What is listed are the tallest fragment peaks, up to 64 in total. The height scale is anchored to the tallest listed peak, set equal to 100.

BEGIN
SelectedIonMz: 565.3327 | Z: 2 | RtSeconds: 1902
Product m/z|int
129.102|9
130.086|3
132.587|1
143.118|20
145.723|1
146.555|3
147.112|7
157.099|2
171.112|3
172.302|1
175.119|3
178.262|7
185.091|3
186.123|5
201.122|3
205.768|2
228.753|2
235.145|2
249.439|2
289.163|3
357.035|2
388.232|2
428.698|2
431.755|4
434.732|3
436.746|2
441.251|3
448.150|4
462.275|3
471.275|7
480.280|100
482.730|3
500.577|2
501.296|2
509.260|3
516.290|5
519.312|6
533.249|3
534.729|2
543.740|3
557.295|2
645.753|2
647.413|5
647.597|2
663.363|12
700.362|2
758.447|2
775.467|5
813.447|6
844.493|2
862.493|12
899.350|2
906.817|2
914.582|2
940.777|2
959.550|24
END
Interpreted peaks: {"129.102": "y1-H2O", "130.086": "y1-NH3", "143.118": "a2", "147.112": "y1", "171.112": "b2", "185.091": "PS internal", "201.122": "SL internal", "388.232": "y7++", "431.755": "y8++", "471.275": "y9-H2O++", "480.280": "y9++", "501.296": "y5-H2O", "519.312": "y5", "647.413": "y6", "758.447": "y7-NH3", "775.467": "y7", "844.493": "y8-H2O", "862.493": "y8", "959.550": "y9"}
Top hit: GLPSQKTASLK, confident
PTMs: none
Error: +0.5 ppm
Share of listed intensity explained: 68%
Backbone bonds with an ion: 6 of 10
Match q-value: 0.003
Protein: Ribosomal RNA processing protein 1 homolog B (RRP1B, Q14684)
Order not shown by the fragments: G1-L2, T7-L10

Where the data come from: The sample is from Homo sapiens. Experimental condition: clinical group: acute myeloid leukemia; extract: HLA-bound peptides (immunoprecipitation). The workflow contained no protease digestion step. The spectra were recorded with HCD fragmentation.